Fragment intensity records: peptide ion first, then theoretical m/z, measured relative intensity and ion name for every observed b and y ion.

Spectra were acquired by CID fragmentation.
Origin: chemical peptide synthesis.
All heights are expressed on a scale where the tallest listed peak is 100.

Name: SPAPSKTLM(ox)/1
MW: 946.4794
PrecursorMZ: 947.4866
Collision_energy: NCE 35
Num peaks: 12
279.137 1 y2
353.182 1 b4
380.185 1 y3
440.214 2 b5
508.280 9 y4
568.309 23 b6
595.312 4 y5
669.357 11 b7
692.365 100 y6
763.402 43 y7
782.441 74 b8
860.455 3 y8

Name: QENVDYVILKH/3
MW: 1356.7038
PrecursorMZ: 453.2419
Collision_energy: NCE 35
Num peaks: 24
156.077 13 y1
199.132 2 y3^2
255.674 13 y4^2
258.108 2 b2
284.172 2 y2
305.208 9 y5^2
372.151 1 b3
386.739 56 y6^2
397.256 11 y3
444.253 100 y7^2
471.220 1 b4
493.787 14 y8^2
510.340 23 y4
550.809 58 y9^2
586.247 7 b5
601.824 5 b10^2
609.408 5 y5
615.330 4 y10^2
749.310 5 b6
772.472 1 y6
848.378 2 b7
887.499 1 y7
961.463 1 b8
1074.547 1 b9

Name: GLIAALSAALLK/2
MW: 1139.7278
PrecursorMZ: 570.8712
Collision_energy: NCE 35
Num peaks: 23
171.113 2 b2
260.197 17 y2
284.197 34 b3
355.234 25 b4
358.239 1 y7^2
373.281 40 y3
426.271 81 b5
429.276 4 y9^2
444.318 60 y4
485.818 89 y10^2
515.355 70 y5
539.355 80 b6
542.360 62 y11^2
602.387 100 y6
626.387 52 b7
697.424 23 b8
715.471 94 y7
768.461 31 b9
786.508 78 y8
857.545 76 y9
881.545 31 b10
970.630 13 y10
994.630 42 b11

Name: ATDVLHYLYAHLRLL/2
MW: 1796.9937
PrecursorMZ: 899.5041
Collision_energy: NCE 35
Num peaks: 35
288.119 6 b3
387.187 7 b4
401.287 20 y3
443.269 2 y7^2
457.243 1 b8^2
500.271 7 b5
514.371 21 y4
574.293 2 b10^2
581.343 6 y9^2
637.330 33 b6
642.822 2 b11^2
649.872 32 y10^2
651.430 48 y5
699.364 5 b12^2
706.414 25 y11^2
722.467 52 y6
755.948 37 y12^2
777.415 97 b13^2
800.394 53 b7
813.462 19 y13^2
833.957 93 b14^2
863.986 10 y14^2
885.531 76 y7
913.478 28 b8
998.615 77 y8
1076.541 29 b9
1147.578 29 b10
1161.678 100 y9
1284.637 15 b11
1298.737 59 y10
1397.721 16 b12
1411.821 15 y11
1510.889 1 y12
1553.822 1 b13
1625.916 1 y13

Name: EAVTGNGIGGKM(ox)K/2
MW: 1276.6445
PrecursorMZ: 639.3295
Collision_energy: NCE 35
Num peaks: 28
201.087 21 b2
294.148 22 y2
300.155 8 b3
325.189 1 y6^2
353.699 2 y7^2
401.203 11 b4
422.243 11 y3
439.232 14 y9^2
458.225 23 b5
479.265 19 y4
489.755 95 y10^2
536.286 77 y5
539.290 100 y11^2
566.277 14 b12^2
572.267 10 b6
574.808 41 y12^2
649.370 8 y6
706.392 48 y7
742.373 7 b8
799.394 5 b9
820.435 23 y8
856.416 2 b10
877.456 76 y9
978.504 92 y10
984.511 11 b11
1077.572 10 y11
1131.546 18 b12
1148.609 1 y12

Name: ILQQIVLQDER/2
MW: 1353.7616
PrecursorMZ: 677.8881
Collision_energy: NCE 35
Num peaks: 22
227.175 4 b2
304.162 19 y2
355.234 11 b3
380.203 1 y6^2
419.188 30 y3
483.293 16 b4
500.775 1 y8^2
547.247 56 y4
564.804 57 y9^2
596.377 50 b5
621.346 9 y10^2
660.331 81 y5
695.445 35 b6
759.400 100 y6
808.529 35 b7
872.484 32 y7
936.588 22 b8
1000.542 35 y8
1051.615 13 b9
1128.601 12 y9
1180.657 6 b10
1241.685 1 y10

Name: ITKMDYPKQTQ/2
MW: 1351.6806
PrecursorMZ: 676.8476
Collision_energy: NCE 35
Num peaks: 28
215.139 3 b2
248.124 7 y2
295.154 1 b5^2
301.169 1 y5^2
343.234 7 b3
376.183 4 y3
425.212 1 b7^2
440.214 1 y7^2
474.274 23 b4
489.260 2 b8^2
504.278 11 y4
505.734 3 y8^2
553.289 6 b9^2
569.782 100 y9^2
589.301 67 b5
601.330 98 y5
603.813 33 b10^2
620.306 40 y10^2
752.365 67 b6
764.394 86 y6
849.417 4 b7
879.421 50 y7
977.512 15 b8
1010.461 56 y8
1105.571 16 b9
1138.556 10 y9
1206.619 21 b10
1239.604 1 y10

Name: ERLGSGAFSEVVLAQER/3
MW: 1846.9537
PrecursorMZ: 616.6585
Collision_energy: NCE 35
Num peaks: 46
175.119 2 y1
200.121 1 b3^2
252.132 1 y4^2
272.148 1 b5^2
286.151 3 b2
300.659 1 b6^2
304.162 15 y2
308.674 2 y5^2
336.177 1 b7^2
358.208 5 y6^2
399.235 1 b3
407.743 4 y7^2
409.711 1 b8^2
432.220 51 y3
453.227 1 b9^2
456.257 1 b4
472.264 2 y8^2
503.257 89 y4
515.780 3 y9^2
517.749 16 b10^2
543.289 4 b5
567.283 39 b11^2
589.314 5 y10^2
600.310 7 b6
653.344 1 y12^2
671.347 2 b7
673.359 100 b13^2
708.878 67 b14^2
715.410 41 y6
725.370 1 y14^2
772.907 34 b15^2
781.912 3 y15^2
814.478 11 y7
818.416 6 b8
837.428 18 b16^2
859.963 1 y16^2
905.448 3 b9
943.521 2 y8
1030.553 1 y9
1034.490 5 b10
1133.559 4 b11
1177.621 1 y10
1232.627 2 b12
1305.680 1 y12
1345.711 1 b13
1416.748 1 b14

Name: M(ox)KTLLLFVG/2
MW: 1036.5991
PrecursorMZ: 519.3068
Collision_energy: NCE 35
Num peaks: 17
175.108 4 y2
276.138 3 b2
322.176 7 y3
358.722 1 b6^2
377.185 1 b3
432.257 22 b7^2
435.260 4 y4
445.789 1 y8^2
481.791 100 b8^2
490.269 1 b4
548.344 1 y5
603.353 5 b5
661.428 1 y6
716.438 16 b6
762.476 1 y7
863.506 24 b7
890.571 1 y8

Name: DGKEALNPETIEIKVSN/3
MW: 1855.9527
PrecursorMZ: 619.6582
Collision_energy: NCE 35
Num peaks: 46
173.056 1 b2
220.093 4 y2
224.132 1 y4^2
251.119 1 b5^2
301.151 1 b3
307.661 1 b6^2
319.161 2 y3
345.195 1 y6^2
364.682 1 b7^2
401.737 5 y7^2
413.209 2 b8^2
430.193 2 b4
447.256 22 y4
452.261 5 y8^2
477.730 14 b9^2
501.230 2 b5
516.782 1 y9^2
528.254 19 b10^2
560.340 34 y5
565.309 24 y10^2
584.796 10 b11^2
614.314 1 b6
622.330 1 y11^2
649.317 22 b12^2
678.872 2 y12^2
689.383 44 y6
705.859 14 b13^2
714.391 1 y13^2
728.357 27 b7
769.907 14 b14^2
778.912 2 y14^2
802.467 12 y7
819.441 44 b15^2
825.410 1 b8
842.959 1 y15^2
862.957 100 b16^2
871.470 1 y16^2
903.515 18 y8
954.453 7 b9
1032.557 1 y9
1055.500 5 b10
1129.610 1 y10
1168.584 1 b11
1243.653 1 y11
1297.627 1 b12
1410.711 1 b13